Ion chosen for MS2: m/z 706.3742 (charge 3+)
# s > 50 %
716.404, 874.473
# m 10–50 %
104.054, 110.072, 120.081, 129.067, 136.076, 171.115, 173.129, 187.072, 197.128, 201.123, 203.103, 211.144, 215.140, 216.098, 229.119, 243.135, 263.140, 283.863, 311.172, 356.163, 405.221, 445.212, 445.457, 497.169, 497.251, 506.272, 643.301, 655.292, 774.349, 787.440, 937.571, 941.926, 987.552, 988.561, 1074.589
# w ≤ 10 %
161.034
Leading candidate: ELMGEEILGASLSAPLTSYK(+8.01) (90%)
Modified residues: a heavy SILAC label on K20; Chemical formula: C87[13C]6H153N19[15N]2O32S; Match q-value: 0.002; Source protein: Leucine--tRNA ligase, cytoplasmic (LARS1, Q9P2J5); Protein positions: 351-370; Residues the ladder does not order: E1-L2, M3-A10, P15-L16, S18-K20
Peak labels:
| m/z | ion |
|---|---|
| 104.054 | immonium M |
| 136.076 | immonium Y |
| 173.129 | internal SL-CO |
| 187.072 | internal GE |
| 201.123 | internal SL |
| 211.144 | internal PL |
| 215.140 | a2 |
| 216.098 | internal GAS |
| 243.135 | b2 |
| 356.163 | b3-H2O |
| 405.221 | y3 |
| 506.272 | y4 |
| 716.404 | y6 |
| 787.440 | y7 |
| 874.473 | y8 |
| 987.552 | y9 |
| 1074.589 | y10 |

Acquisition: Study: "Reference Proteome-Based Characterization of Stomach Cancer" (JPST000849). organism=Homo sapiens. Quantitative proteomic characterization of stomach (gastric) cancer cell lines using a SILAC-labelled reference proteome as an internal standard. Several gastric cancer cell lines (SNU-1, SNU-5, SNU-16, MKN-45, MKN-74) were analysed with replicates and peptide fractionation. Experimental condition: strain: SNU-16; material: cells; health: stomach cancer; fraction: fraction 6. The proteins underwent trypsin digestion. Data were collected with HCD fragmentation on Q Exactive.